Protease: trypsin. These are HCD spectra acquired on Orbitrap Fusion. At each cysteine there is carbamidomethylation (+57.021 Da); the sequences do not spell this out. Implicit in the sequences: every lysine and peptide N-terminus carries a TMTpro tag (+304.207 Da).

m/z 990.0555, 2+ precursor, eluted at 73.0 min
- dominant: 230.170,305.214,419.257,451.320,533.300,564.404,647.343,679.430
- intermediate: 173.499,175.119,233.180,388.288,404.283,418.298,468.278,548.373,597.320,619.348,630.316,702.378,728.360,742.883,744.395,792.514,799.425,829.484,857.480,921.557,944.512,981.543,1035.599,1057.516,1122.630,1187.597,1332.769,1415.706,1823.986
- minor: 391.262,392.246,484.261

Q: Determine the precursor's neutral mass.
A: Neutral mass = 2 × (m/z − 1.00728) = 1978.096 Da.

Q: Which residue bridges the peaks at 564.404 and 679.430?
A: Gap of 115.026 observed, consistent with residue mass 115.027 for aspartate (D).

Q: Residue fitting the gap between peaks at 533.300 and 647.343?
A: Between the peaks lies a gap of 114.043, matching asparagine (N), for which the residue mass is 114.043.

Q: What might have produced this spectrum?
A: NNNPLSNELDLK
Match probability: 0.99
Alternative assignments: n/a

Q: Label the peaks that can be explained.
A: 305.21: tag ion, 391.26: a(1), 419.26: b(1), 451.32: y(1), 533.30: b(2), 564.40: y(2), 619.35: a(3), 630.32: b(3)-17, 647.34: b(3), 679.43: y(3), 744.40: b(4), 792.51: y(4), 829.48: a(5), 857.48: b(5), 921.56: y(5), 944.51: b(6), 981.54: parent-17^2+, 1035.60: y(6), 1122.63: y(7), 1187.60: b(8), 1332.77: y(9), 1415.71: b(10)

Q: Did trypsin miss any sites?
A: None were missed.